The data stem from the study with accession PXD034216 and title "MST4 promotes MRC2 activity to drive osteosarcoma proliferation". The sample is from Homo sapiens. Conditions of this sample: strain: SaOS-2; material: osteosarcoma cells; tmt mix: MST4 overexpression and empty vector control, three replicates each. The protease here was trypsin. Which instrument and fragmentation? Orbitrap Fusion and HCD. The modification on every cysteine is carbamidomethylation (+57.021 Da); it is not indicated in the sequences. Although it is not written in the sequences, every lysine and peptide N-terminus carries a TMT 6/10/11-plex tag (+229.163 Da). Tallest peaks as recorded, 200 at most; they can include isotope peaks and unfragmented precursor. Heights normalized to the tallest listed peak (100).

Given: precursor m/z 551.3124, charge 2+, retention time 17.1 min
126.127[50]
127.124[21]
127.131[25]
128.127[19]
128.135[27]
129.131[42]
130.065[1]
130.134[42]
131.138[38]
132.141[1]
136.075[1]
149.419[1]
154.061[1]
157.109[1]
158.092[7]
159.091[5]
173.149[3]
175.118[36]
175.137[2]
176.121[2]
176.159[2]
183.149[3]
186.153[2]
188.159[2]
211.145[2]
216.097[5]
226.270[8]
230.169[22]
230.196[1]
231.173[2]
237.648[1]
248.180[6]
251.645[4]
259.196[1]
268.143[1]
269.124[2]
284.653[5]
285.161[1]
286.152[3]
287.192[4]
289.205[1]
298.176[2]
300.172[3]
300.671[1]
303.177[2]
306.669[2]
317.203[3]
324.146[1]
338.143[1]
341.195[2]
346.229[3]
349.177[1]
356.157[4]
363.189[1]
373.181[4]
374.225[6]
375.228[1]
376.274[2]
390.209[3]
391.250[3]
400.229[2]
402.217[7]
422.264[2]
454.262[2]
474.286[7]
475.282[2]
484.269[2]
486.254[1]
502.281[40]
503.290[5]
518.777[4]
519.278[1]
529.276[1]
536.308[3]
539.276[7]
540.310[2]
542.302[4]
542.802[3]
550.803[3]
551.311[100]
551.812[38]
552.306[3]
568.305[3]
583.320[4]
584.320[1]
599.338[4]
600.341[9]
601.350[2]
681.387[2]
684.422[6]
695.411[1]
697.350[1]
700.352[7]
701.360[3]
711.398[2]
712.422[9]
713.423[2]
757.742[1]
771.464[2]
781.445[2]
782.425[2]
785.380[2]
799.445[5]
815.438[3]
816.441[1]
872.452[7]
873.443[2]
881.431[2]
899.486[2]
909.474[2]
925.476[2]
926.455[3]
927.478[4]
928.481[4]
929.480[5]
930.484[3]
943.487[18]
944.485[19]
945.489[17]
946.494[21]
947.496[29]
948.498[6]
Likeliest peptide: GSQPLSQR (firm, 99%)
Formula: C43[13C]4H81N14[15N]O15
Monoisotopic mass: 1100.6141 Da
Precursor mass error: -3.5 ppm
Matched intensity: 67%
Cleavages seen: 7 of 7
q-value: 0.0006
Organism: Homo sapiens
Peak assignments: precursor^2 551.311, tag reporter 126.127, tag reporter 130.134, tag reporter 129.131, b3 502.281, tag reporter 131.138, precursor^2+i 551.812, y1 175.118, tag reporter 128.135, tag reporter 127.131, cleaved tag 230.169, tag reporter 127.124, tag reporter 128.127, y5 600.341, b5 712.422, y1-17 158.092, a3 474.286, b2 374.225, a5 684.422, b6 799.445, b1 287.192, precursor-18^2 542.302, b4 599.338, y3-17 373.181, y5-17 583.320, precursor-18^2+i 542.802, y3 390.209, y2-17 286.152, a2 346.229, y7 815.438, int PLS 298.176, b3-18 484.269, y1+i 176.121, y5+i 601.350, b5+i 713.423, cleaved tag+i 231.173, y2 303.177, b6-18 781.445, b6-17 782.425, tag reporter+i 132.141, y5-17+i 584.320, y1-18 157.109, y7+i 816.441, b2+i 375.228, a1 259.196